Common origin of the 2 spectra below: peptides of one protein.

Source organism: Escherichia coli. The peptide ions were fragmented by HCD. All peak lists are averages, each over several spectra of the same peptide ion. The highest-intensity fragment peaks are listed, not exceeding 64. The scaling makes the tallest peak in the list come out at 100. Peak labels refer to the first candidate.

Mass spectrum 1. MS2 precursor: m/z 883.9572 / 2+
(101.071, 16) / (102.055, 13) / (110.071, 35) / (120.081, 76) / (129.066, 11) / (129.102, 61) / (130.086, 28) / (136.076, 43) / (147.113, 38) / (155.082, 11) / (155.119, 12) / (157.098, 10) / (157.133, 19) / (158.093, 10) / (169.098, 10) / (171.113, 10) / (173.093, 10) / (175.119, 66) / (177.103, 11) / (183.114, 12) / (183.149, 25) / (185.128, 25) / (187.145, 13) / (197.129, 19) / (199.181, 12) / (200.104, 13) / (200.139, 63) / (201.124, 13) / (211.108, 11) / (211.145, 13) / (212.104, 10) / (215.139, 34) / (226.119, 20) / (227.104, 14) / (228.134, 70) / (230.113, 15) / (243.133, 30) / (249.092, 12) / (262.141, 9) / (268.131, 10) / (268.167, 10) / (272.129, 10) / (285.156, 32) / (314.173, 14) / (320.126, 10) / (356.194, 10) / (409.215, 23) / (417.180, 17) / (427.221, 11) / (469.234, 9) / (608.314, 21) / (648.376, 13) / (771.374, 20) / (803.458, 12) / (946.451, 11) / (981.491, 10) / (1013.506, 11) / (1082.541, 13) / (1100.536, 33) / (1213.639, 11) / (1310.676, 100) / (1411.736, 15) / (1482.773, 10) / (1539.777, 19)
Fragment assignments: 1310.676: y11 | 228.134: b2 | 175.119: y1 | 200.139: a2 | 129.102: internal GV-CO | 136.076: imm Y | 215.139: internal EL-CO | 1100.536: y9 | 285.156: b3 | 243.133: internal EL | 183.149: internal PL-CO | 608.314: y5 | 771.374: y6 | 1539.777: y14 | 101.071: internal GA-CO | 1411.736: y12 | 230.113: internal GAT | 102.055: imm E | 201.124: internal LS | 1082.541: y9-H2O | 211.145: internal PL | 183.114: internal LS-H2O | 1213.639: y10 | 129.066: internal GA | 155.082: internal AT-H2O | 427.221: internal PLSE | 211.108: b2-NH3 | 1013.506: y8 | 157.098: internal GV | 212.104: internal GAT-H2O | 1482.773: y13 | 356.194: b4 | 158.093: y1-NH3 | 173.093: internal AT | 268.131: b3-NH3 | 171.113: internal LG
Peptide: NLGATPLSELYGVYNR
Assignment confidence: firm, 99%
Alternatives: none close

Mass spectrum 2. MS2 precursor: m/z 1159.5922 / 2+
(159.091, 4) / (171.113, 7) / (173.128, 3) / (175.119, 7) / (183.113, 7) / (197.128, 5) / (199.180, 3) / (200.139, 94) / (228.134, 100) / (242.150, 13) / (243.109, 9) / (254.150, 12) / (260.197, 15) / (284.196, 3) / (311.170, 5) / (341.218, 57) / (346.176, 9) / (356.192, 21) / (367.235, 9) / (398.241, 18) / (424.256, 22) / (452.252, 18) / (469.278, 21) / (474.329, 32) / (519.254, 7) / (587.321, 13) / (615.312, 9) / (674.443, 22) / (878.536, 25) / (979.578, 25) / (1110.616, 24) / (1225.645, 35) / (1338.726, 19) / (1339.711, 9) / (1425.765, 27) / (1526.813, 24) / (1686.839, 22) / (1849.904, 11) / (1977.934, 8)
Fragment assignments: 228.134: b2 | 200.139: a2 | 341.218: b3 | 1225.645: y11 | 474.329: y4 | 1425.765: y13 | 878.536: y8 | 979.578: y9 | 1110.616: y10 | 1526.813: y14 | 674.443: y6 | 1686.839: y15 | 469.278: b5 | 1338.726: y12 | 398.241: b4 | 452.252: b5-NH3 | 260.197: y2 | 242.150: internal IGA | 1849.904: y16 | 1339.711: y12 isotope | 615.312: b6-NH3 | 171.113: internal IG | 284.196: internal LIG
Peptide: NLIGAYC[Carbamidomethyl]TSLDMTGFSITLLK
Assignment confidence: firm, 99%
Alternatives: none close

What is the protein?
PEP-dependent dihydroxyacetone kinase, dihydroxyacetone-binding subunit DhaK (dhaK, P76015).

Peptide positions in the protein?
NLGATPLSELYGVYNR (284-299), NLIGAYCTSLDMTGFSITLLK (314-334).

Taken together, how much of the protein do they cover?
The peptides include 37 of the 356 residues of the protein (10%).